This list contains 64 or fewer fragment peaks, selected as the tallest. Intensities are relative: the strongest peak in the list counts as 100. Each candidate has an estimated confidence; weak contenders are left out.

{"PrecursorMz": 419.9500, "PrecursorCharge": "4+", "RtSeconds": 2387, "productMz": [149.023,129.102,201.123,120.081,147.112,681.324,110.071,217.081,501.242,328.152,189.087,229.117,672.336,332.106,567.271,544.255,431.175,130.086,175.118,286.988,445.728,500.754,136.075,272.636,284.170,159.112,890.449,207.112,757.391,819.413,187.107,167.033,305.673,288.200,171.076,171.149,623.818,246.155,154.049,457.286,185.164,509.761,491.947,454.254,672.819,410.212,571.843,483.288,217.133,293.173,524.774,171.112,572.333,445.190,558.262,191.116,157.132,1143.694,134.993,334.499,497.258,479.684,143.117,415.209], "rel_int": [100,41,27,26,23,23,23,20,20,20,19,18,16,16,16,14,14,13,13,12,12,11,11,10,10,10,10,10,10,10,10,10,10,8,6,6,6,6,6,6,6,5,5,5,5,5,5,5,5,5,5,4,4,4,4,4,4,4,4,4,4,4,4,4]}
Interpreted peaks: y1 +K = 147.112 | y2 +H = 284.170 | y3 +M = 415.209 | y6 +FKE = 819.413 | y6(2+) = 410.212 | y7 +A = 890.449 | y7(2+) = 445.728 | y8(2+) +Q = 509.761 | y10(2+) +LN[+0.9840] = 623.818 | y11(2+) +D = 681.324 | b2 +VS = 187.107 | b4 +ED = 431.175 | b5 +L = 544.255 | b10(2+) = 567.271 | y1-H2O = 129.102 | y1-NH3 = 130.086 | y8-H2O(2+) = 500.754 | y8-NH3(2+) = 501.242 | y11-NH3(2+) = 672.819 | b10-H2O(2+) = 558.262 | a2 = 159.112 | internal-SED = 332.106 | internal-SEDL = 445.190 | immonium H = 110.071 | immonium F = 120.081
Match: VSEDLN[+0.9840]QAFKEMHK (80%); VSEDLNQ[+0.9840]AFKEMHK (5%)
The site of the modification is ambiguous.
Species: Homo sapiens

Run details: The sample was obtained from Homo sapiens. Protein cleavage by trypsin. Fragmentation = HCD.